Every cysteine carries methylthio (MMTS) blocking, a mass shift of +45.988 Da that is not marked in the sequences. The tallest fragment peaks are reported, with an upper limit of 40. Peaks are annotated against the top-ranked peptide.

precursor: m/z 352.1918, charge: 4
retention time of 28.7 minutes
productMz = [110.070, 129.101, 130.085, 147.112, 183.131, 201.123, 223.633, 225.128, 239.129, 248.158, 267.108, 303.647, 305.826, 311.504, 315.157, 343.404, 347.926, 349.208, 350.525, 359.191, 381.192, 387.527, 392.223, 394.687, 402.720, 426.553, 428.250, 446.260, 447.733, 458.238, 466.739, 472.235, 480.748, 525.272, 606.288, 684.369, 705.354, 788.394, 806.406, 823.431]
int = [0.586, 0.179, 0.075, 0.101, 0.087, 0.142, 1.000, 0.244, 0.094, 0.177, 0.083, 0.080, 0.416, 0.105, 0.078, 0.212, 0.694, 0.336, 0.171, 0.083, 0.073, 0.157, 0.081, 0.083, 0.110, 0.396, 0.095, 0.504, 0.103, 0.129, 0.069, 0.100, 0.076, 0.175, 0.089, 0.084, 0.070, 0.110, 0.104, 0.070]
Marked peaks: y1 at 147.112, y2 at 248.158, y3 at 349.208, y4 at 446.260, y4 2+ at 223.633, y6 at 684.369, y7 2+ at 392.223, y9 2+ at 525.272, y11 3+ at 426.553, b7 at 823.431, b8 2+ at 480.748, y1-H2O at 129.101, y1-NH3 at 130.085, y4-H2O at 428.250, y8-H2O 2+ at 447.733, b4-NH3 2+ at 239.129, b5-NH3 at 606.288, b5-NH3 2+ at 303.647, b6-NH3 at 705.354, b7-NH3 at 806.406, b8-NH3 2+ at 472.235, internal-VT at 201.123, internal-EH at 267.108, Imm-H at 110.070
Likeliest peptide: KVEHEVTHPTTK
Posterior probability: 0.99
Formula: C61H100N18O20
Calculated mass: 1404.7361 Da
Intensity explained: 63%
Backbone bonds with an ion: 9 of 11
Observed mass: 1404.738 Da
Order not shown by the fragments: V2-E3, H4-E5

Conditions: The peptides result from digestion with trypsin. Spectra were acquired on LTQ Orbitrap Elite.